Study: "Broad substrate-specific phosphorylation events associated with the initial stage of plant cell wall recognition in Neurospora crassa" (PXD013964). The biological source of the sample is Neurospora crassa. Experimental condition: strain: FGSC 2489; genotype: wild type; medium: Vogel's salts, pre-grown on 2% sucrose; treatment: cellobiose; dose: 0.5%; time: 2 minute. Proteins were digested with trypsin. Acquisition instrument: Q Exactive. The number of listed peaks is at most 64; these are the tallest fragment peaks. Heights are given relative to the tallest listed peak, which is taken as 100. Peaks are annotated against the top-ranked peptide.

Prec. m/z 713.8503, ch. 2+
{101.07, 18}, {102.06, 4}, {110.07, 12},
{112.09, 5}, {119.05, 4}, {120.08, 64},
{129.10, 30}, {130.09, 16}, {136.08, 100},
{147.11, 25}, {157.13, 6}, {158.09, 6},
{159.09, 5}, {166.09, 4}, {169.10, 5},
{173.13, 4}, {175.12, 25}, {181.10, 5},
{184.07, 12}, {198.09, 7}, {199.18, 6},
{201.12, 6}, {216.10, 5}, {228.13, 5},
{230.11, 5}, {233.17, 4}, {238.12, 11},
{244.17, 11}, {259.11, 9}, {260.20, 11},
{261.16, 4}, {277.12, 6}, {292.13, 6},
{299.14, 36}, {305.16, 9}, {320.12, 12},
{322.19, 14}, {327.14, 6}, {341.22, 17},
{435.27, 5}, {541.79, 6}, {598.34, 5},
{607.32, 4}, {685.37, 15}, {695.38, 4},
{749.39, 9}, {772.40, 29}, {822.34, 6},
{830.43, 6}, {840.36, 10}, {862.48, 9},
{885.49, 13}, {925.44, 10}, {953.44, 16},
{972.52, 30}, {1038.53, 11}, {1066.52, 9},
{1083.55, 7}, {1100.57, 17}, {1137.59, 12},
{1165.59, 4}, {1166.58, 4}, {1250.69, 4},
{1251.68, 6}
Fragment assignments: 101.07 immonium Q; 112.09 immonium R-NH3; 120.08 immonium F; 136.08 immonium Y; 158.09 y1-NH3+; 173.13 internal SL-CO; 175.12 y1+; 198.09 internal QS-H2O; 201.12 internal SL; 216.10 internal QS; 233.17 internal LF-CO; 261.16 internal LF; 292.13 internal YQ; 299.14 a2+; 305.16 y2-NH3+; 322.19 y2+; 327.14 b2+; 435.27 y3+; 541.79 y9-H2O++; 598.34 y4+; 685.37 y5+; 772.40 y6+; 885.49 y7+; 972.52 y8+; 1083.55 y9-NH3+; 1100.57 y9+
Possible sequences:
* YYQSLSSYLFR, 0.99
Chemical formula: C68H95N15O19 | Monoisotopic mass: 1425.6929 Da | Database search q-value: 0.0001 | Source protein: DNA polymerase V (NCU02497, Q7SG67) | Residues the ladder does not order: none